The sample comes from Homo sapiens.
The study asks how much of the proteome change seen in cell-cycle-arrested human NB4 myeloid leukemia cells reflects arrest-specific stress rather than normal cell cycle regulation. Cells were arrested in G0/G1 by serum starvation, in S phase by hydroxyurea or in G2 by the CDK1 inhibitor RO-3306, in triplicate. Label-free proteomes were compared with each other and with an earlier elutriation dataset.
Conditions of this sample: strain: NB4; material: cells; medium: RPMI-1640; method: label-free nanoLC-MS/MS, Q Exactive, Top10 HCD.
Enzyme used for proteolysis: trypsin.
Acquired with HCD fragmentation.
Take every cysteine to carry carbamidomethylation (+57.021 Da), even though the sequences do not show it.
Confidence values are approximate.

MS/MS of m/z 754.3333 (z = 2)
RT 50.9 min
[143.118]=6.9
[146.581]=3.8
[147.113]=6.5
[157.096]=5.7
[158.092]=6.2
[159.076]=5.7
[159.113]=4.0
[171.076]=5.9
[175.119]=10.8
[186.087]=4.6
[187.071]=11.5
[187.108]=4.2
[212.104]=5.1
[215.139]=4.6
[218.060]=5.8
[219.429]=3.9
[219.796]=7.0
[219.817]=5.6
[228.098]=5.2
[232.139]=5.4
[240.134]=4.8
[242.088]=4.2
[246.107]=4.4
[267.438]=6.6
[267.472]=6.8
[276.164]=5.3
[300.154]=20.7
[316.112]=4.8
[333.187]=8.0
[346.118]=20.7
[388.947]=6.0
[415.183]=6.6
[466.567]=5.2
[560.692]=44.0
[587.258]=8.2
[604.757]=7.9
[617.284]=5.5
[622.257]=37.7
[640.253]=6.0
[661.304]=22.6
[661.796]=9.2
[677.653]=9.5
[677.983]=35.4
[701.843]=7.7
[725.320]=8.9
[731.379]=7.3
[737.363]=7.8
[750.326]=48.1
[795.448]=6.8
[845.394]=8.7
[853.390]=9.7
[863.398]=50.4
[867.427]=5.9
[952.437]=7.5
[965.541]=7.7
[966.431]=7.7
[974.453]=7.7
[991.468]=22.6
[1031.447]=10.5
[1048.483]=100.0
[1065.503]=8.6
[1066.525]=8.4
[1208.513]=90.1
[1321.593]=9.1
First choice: DAICGQLQCQ[Deamidated]TGR [98%]
Calculated mass: 1506.6555 Da | Precursor neutral mass: 1506.652 Da | Stretches of unproven order: D1-A2, C9-Q10
Peak annotations:
[143.118]=6.9 n/a
[146.581]=3.8 n/a
[147.113]=6.5 n/a
[157.096]=5.7 n/a
[158.092]=6.2 y1-NH3
[159.076]=5.7 a2
[159.113]=4.0 n/a
[171.076]=5.9 n/a
[175.119]=10.8 y1
[186.087]=4.6 internal GQ
[187.071]=11.5 b2
[187.108]=4.2 n/a
[212.104]=5.1 n/a
[215.139]=4.6 n/a
[218.060]=5.8 internal CG
[219.429]=3.9 n/a
[219.796]=7.0 n/a
[219.817]=5.6 n/a
[228.098]=5.2 n/a
[232.139]=5.4 y2
[240.134]=4.8 n/a
[242.088]=4.2 n/a
[246.107]=4.4 n/a
[267.438]=6.6 n/a
[267.472]=6.8 n/a
[276.164]=5.3 n/a
[300.154]=20.7 b3
[316.112]=4.8 n/a
[333.187]=8.0 y3
[346.118]=20.7 internal CGQ
[388.947]=6.0 n/a
[415.183]=6.6 n/a
[466.567]=5.2 n/a
[560.692]=44.0 n/a
[587.258]=8.2 n/a
[604.757]=7.9 y10^2
[617.284]=5.5 n/a
[622.257]=37.7 y5
[640.253]=6.0 n/a
[661.304]=22.6 y11^2
[661.796]=9.2 n/a
[677.653]=9.5 n/a
[677.983]=35.4 n/a
[701.843]=7.7 n/a
[725.320]=8.9 n/a
[731.379]=7.3 n/a
[737.363]=7.8 n/a
[750.326]=48.1 y6
[795.448]=6.8 n/a
[845.394]=8.7 y7-H2O
[853.390]=9.7 n/a
[863.398]=50.4 y7
[867.427]=5.9 n/a
[952.437]=7.5 n/a
[965.541]=7.7 n/a
[966.431]=7.7 n/a
[974.453]=7.7 n/a
[991.468]=22.6 y8
[1031.447]=10.5 y9-NH3
[1048.483]=100.0 y9
[1065.503]=8.6 n/a
[1066.525]=8.4 n/a
[1208.513]=90.1 y10
[1321.593]=9.1 y11